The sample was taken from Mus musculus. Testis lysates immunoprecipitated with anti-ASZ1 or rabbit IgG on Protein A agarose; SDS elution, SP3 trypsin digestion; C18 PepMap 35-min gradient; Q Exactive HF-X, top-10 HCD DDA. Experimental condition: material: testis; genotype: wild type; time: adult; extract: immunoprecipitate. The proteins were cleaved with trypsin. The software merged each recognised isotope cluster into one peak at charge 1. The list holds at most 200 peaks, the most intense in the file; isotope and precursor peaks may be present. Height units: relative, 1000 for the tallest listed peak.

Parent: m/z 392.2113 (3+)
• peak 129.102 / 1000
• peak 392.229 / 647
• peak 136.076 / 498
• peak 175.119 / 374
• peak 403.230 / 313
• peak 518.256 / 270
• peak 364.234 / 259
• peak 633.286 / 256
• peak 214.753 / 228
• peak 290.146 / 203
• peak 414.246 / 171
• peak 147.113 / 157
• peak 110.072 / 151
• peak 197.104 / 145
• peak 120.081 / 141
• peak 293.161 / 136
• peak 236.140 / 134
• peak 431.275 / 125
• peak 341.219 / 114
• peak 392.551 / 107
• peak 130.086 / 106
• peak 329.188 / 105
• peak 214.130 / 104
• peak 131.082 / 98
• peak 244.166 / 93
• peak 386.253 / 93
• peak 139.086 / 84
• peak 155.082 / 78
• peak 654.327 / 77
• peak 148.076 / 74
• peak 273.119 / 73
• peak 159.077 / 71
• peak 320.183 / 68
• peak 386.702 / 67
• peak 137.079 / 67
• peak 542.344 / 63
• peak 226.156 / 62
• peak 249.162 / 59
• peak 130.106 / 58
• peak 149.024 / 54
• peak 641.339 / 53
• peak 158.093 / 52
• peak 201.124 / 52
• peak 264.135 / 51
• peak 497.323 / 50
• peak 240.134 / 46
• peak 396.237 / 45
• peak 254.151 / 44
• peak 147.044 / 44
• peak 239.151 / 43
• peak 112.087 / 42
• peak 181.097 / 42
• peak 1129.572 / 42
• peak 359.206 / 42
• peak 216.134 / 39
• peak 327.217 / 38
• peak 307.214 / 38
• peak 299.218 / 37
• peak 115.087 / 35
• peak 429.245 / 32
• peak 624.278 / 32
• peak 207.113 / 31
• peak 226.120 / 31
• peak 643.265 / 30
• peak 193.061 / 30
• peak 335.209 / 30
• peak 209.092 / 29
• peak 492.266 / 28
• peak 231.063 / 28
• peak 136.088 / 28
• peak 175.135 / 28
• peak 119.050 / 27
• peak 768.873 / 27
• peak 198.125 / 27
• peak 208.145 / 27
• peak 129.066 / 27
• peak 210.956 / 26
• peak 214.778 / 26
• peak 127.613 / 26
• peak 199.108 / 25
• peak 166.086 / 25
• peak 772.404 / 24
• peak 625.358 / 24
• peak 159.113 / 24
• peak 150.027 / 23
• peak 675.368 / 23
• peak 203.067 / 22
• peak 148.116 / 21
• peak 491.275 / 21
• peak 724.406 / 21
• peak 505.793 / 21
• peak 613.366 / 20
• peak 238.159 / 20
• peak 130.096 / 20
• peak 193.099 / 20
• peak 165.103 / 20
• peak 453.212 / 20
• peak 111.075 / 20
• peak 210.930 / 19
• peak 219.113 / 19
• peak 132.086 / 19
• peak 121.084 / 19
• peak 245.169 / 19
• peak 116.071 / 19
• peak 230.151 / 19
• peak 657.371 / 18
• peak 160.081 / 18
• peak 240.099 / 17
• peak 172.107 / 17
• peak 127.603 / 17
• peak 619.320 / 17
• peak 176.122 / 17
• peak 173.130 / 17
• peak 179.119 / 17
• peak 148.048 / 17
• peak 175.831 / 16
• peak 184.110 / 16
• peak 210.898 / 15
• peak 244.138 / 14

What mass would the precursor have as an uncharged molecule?
It is 1173.612 Da, since (m/z − 1.00728) × 3 gives that value.

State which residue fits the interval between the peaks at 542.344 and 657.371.
The peaks are 115.027 apart, matching aspartate (D) with residue mass 115.027.

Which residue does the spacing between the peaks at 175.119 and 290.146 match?
It works out to 115.027, which fits aspartate (D) (residue mass 115.027).

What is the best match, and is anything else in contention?
GRLSKDDIDR (secure, 99%)

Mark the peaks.
112.087  R-17 immonium
158.093  y1-17
175.119  y1
176.122  y1 iso1
197.104  b2-17
214.130  b2
273.119  y2-17
290.146  y2
299.218  a3
320.183  b6-18^2+
327.217  b3
329.188  b6^2+
386.253  a4
386.702  b7^2+
396.237  b4-18
403.230  y3
414.246  b4
518.256  y4
542.344  b5
633.286  y5
657.371  b6
772.404  b7